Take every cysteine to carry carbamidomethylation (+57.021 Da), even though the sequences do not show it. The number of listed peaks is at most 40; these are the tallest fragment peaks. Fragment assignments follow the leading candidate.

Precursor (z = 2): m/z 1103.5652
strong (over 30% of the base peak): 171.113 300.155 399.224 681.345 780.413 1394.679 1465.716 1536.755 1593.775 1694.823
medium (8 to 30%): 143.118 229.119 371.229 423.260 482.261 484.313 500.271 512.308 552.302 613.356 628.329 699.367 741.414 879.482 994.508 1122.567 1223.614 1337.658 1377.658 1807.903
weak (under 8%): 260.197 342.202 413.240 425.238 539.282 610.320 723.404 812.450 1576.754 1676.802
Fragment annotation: 143.118 = a2, 171.113 = b2, 229.119 = int EV, 260.197 = y2, 300.155 = b3, 342.202 = int IEV, 371.229 = a4, 399.224 = b4, 423.260 = y3, 484.313 = a5, 512.308 = b5, 552.302 = y4, 613.356 = b6, 681.345 = y5, 723.404 = b8-H2O, 741.414 = b8, 780.413 = y6, 812.450 = b9, 879.482 = y7, 994.508 = y8, 1122.567 = y9, 1223.614 = y10, 1337.658 = y11, 1377.658 = y12-NH3, 1394.679 = y12, 1465.716 = y13, 1536.755 = y14, 1576.754 = y15-NH3, 1593.775 = y15, 1676.802 = y16-H2O, 1694.823 = y16, 1807.903 = y17
Proposed peptides:
* GIEVITGAAGNTQDVVEEYLK [0.99]
PTMs: none
Elemental formula: C96H156N24O35
Calculated mass: 2205.1165 Da
Share of listed intensity explained: 93%
Bonds covered: 18 of 20
Neutral mass: 2205.116 Da

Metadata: The proteins underwent trypsin digestion. The experiment used Orbitrap Exploris 480 as its mass spectrometer.